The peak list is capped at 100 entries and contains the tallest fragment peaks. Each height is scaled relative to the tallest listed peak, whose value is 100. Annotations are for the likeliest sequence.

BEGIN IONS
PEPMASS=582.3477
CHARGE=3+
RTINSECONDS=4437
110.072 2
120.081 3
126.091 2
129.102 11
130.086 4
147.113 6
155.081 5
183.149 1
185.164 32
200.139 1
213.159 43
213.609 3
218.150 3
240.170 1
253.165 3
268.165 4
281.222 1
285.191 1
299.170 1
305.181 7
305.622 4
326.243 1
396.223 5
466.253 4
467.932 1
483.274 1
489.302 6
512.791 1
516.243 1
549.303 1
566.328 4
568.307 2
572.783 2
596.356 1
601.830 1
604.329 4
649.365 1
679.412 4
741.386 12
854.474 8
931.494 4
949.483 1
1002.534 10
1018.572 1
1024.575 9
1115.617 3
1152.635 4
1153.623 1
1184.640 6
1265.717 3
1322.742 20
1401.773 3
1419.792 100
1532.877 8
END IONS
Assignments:
- 147.113: y1 +K
- 218.150: y2 +A
- 305.181: y3 +S
- 489.302: y5 +AL
- 604.329: y6 +D
- 741.386: y7 +H
- 854.474: y8 +L
- 1024.575: y9 +K[+42.0106]
- 512.791: y9 2+
- 1152.635: y10 +Q
- 1265.717: y11 +L
- 1322.742: y12 +G
- 1419.792: y13 +P
- 1532.877: y14 +L
- 213.159: b2 +VL
- 326.243: b3 +L
- 129.102: y1-H2O
- 130.086: y1-NH3
- 200.139: y2-H2O
- 568.307: y10-NH3 2+
- 1401.773: y13-H2O
- 185.164: a2
- 155.081: internal PG
- 268.165: internal LPG
- 299.170: internal QK[+42.0106]
- 396.223: internal PGLQ
- 566.328: internal PGLQK[+42.0106]
- 679.412: internal PGLQK[+42.0106]L
- 110.072: imm H
- 126.091: imm K(ac)-NH3
Sequence: VLLPGLQK[+42.0106]LHDALSAK
Posterior probability: 0.99
Alternative assignments: none
Chemical formula: C80H137N21O22
Calculated mass: 1744.0247 Da
Precursor error: -2.0 ppm
Matched intensity: 85%
From protein: Fumarate hydratase, mitochondrial (Fh, P97807)
Residues: 203-218
Precursor neutral mass: 1744.021 Da
Order not fixed by the main ion series: V1-L2, A12-L13

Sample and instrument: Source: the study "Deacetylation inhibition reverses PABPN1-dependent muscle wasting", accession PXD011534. Biological source: Mus musculus. The sample: genotype: PABPN1 knockdown (shRNA); extract: acetyl-lysine peptide enrichment. Digestion protease: trypsin. These spectra were measured on Q Exactive.